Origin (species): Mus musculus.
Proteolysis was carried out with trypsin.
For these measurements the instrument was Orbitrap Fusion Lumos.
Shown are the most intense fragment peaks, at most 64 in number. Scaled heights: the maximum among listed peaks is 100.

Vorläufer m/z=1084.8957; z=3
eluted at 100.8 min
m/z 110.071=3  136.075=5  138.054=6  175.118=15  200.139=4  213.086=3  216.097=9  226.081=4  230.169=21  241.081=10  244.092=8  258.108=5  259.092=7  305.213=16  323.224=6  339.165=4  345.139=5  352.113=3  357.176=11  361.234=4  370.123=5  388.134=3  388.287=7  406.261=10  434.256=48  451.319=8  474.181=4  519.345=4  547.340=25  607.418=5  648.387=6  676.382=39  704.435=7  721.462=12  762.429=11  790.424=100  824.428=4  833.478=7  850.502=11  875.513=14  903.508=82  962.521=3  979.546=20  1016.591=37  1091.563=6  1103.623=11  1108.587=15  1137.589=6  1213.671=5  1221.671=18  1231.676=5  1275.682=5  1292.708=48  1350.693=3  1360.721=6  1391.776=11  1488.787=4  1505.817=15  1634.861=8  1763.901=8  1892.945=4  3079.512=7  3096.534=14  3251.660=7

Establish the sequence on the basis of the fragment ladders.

Given a precursor m/z of 1084.8957 and a charge of 3+, the neutral mass equals 3251.665 Da.

y ladder (C-terminus first), start = water + proton (19.018):
y1 175.118: +156.100 = R
y2 607.418: +432.300 = K(+304.21)
y3 721.462: +114.044 = N
y4 850.502: +129.040 = E
y5 979.546: +129.044 = E
y6 1108.587: +129.041 = E
y7 1221.671: +113.084 = L/I
y8 1292.708: +71.037 = A
y9 1391.776: +99.068 = V
y10 1505.817: +114.041 = N
y11 1634.861: +129.044 = E
y12 1763.901: +129.040 = E
y13 1892.945: +129.044 = E
Taking the last y ion from MH+ leaves 1359.73 = a stretch of undetermined residues

Start at 1.007 (a proton) and follow the b series from the N-terminus:
b1 434.256: +433.249 = E with the terminal +304.21
b2 547.340: +113.084 = L/I
b3 676.382: +129.042 = E
b4 790.424: +114.042 = N
b5 903.508: +113.084 = L/I
b6 1016.591: +113.083 = L/I
b7 1103.623: +87.032 = S
b8 1231.676: +128.053 = Q
b9 1360.721: +129.045 = E

The peptide that matches is [TMTpro]-ELENLLSQEEEENVALEEENK[TMTpro]R, with a calculated mass of 3251.665 Da. The mass differences alone cannot distinguish L from I.

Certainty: near certain
Assigned peaks: y1 175.12, internal-SQ 216.10, internal-EN-H2O 226.08, internal-EE-H2O 241.08, internal-EN 244.09, internal-QE 258.11, internal-EE 259.09, whole tag 305.21, internal-LEN-H2O 339.17, internal-SQE 345.14, internal-LEN 357.18, y3++ 361.23, internal-EEE-H2O 370.12, internal-EEE 388.13, a1 406.26, b1 434.26, internal-SQEE 474.18, a2 519.35, b2 547.34, y2 607.42, a3 648.39, b3 676.38, y3-NH3 704.44, y3 721.46, a4 762.43, b4 790.42, y4-NH3 833.48, y4 850.50, a5 875.51, b5 903.51, y5-NH3 962.52, y5 979.55, b6 1016.59, y6-NH3 1091.56, b7 1103.62, y6 1108.59, b8-H2O 1213.67, y7 1221.67, b8 1231.68, y8-NH3 1275.68, y8 1292.71, b9 1360.72, y9 1391.78, y10-NH3 1488.79, y10 1505.82, y11 1634.86, y12 1763.90, y13 1892.95